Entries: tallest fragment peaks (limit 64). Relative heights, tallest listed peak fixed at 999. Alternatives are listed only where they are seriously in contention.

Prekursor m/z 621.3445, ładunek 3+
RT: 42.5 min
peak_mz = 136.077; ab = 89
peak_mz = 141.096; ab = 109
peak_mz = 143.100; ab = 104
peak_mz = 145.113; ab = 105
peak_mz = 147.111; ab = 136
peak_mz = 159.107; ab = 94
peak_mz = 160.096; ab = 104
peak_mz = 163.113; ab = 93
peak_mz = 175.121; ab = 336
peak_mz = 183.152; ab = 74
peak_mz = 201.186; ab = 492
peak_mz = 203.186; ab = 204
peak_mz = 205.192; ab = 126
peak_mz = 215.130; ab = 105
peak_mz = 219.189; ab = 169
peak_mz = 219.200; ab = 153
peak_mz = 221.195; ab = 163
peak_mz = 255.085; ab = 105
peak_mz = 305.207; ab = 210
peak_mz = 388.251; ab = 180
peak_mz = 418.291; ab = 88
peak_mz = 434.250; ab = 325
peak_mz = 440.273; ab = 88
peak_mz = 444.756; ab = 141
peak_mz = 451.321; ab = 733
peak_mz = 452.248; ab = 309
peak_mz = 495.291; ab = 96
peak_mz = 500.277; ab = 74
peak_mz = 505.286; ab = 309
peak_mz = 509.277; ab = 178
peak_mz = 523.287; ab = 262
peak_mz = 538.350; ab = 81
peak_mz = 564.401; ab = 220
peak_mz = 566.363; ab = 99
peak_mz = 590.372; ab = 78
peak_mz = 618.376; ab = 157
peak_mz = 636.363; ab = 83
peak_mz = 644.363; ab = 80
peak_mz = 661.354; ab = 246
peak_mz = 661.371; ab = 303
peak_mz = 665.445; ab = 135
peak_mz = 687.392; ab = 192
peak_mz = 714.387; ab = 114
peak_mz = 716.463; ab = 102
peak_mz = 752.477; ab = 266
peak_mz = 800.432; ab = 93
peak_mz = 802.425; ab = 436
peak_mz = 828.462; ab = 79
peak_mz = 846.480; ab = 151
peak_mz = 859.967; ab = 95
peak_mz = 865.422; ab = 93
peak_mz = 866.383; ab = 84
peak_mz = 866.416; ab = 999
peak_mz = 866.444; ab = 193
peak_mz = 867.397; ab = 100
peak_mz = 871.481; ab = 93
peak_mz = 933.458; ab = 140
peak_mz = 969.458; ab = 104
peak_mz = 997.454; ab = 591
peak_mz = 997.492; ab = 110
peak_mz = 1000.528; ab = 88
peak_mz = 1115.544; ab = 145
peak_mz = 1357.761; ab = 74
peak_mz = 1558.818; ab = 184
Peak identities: y1 +K(itraq8) at 451.32 | y2 +L at 564.40 | y3 +T at 665.45 | y4 +S at 752.48 | b1 +(itraq8)-M(ox) at 452.25 | b2 +A at 523.29 | b3 +L at 636.36 | b5 +DD at 866.42 | b6 +M at 997.45 | y9-H2O^2 at 661.37 | b4-CH4SO at 687.39 | b5-CH4SO at 802.43 | b6-CH4SO at 933.46 | a2 at 495.29 | a6 at 969.46
Candidates:
1. (itraq8)-M(ox)ALDDMISTLK(itraq8) [0.99]
Elemental formula: C66[13C]14H140N18[15N]2O25S2 | Error: -1.8 ppm | Matched intensity: 41% | Cleavages seen: 9 of 10 | Protein match: T-complex protein 1 subunit gamma (Cct3, P80318) | Location: 128-138 | Species: Mus musculus | Neutral mass: 1861.012 Da | Residues whose order the peaks leave open: none

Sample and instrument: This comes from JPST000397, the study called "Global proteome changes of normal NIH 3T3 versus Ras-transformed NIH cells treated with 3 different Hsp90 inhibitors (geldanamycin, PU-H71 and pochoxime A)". In terms of species, the sample is from Mus musculus. Experimental condition: material: cultured fibroblast cells; time: 24 h treatment; medium: DMEM with 10% fetal bovine serum; mixed in run: normal NIH-3T3 and Ras-transformed NIH-3T3 cells treated with vehicle (DMSO), geldanamycin, PU-H71 or pochoxime A. Digestion enzyme: trypsin. Tandem mass spectra were obtained on TripleTOF 5600.